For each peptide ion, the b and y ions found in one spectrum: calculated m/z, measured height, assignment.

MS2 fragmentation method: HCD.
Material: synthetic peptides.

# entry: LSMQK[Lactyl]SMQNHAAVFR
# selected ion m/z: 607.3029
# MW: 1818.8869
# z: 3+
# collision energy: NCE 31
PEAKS
> 175.12 ... 100 y1
> 680.84 ... 66 y11 2+
> 580.79 ... 66 y10 2+
> 201.12 ... 43 b2
> 492.29 ... 26 y4
> 563.33 ... 24 y5
> 810.39 ... 24 y13 2+
> 814.43 ... 23 y7
> 460.22 ... 22 b4
> 322.19 ... 20 y2
> 421.26 ... 18 y3
> 942.49 ... 17 y8
> 700.39 ... 17 y6
> 332.16 ... 16 b3
> 853.91 ... 13 y14 2+
> 537.27 ... 12 y9 2+
> 1073.53 ... 10 y9
> 1160.56 ... 10 y10
> 660.34 ... 9 b5
> 1006.47 ... 6 b8
> 744.87 ... 6 y12 2+
> 350.70 ... 4 y6 2+
> 1360.68 ... 4 y11
> 664.81 ... 2 b11 2+
> 1328.61 ... 2 b11
> 823.39 ... 2 b14 2+
> 471.75 ... 2 y8 2+
> 878.41 ... 1 b7
> 747.37 ... 1 b6

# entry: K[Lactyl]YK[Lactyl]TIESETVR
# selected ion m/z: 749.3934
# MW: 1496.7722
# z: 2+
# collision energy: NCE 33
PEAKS
> 934.48 ... 100 y8
> 1134.60 ... 94 y9
> 833.44 ... 38 y7
> 720.35 ... 32 y6
> 564.30 ... 31 b3
> 1297.66 ... 29 y10
> 364.19 ... 22 b2
> 591.31 ... 21 y5
> 175.12 ... 16 y1
> 375.24 ... 8 y3
> 504.28 ... 3 y4
> 665.35 ... 3 b4
> 567.80 ... 2 y9 2+
> 274.19 ... 2 y2

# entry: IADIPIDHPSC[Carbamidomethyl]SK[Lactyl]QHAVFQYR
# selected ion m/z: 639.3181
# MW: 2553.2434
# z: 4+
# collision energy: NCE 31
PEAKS
> 300.16 ... 100 b3
> 185.13 ... 49 b2
> 783.41 ... 43 y6
> 175.12 ... 28 y1
> 712.38 ... 21 y5
> 920.47 ... 17 y7
> 653.81 ... 13 b12 2+
> 613.31 ... 12 y4
> 1048.53 ... 6 y8
> 466.24 ... 6 y3
> 460.74 ... 6 y7 2+
> 413.24 ... 4 b4
> 1335.68 ... 3 y10
> 875.46 ... 2 b8
> 438.23 ... 2 b8 2+
> 753.87 ... 2 b13 2+
> 752.37 ... 2 y18 3+
> 338.18 ... 1 y2
> 606.29 ... 1 y14 3+
> 528.25 ... 1 y12 3+
> 817.90 ... 1 b14 2+
> 1022.99 ... 1 y16 2+
> 623.38 ... 1 b6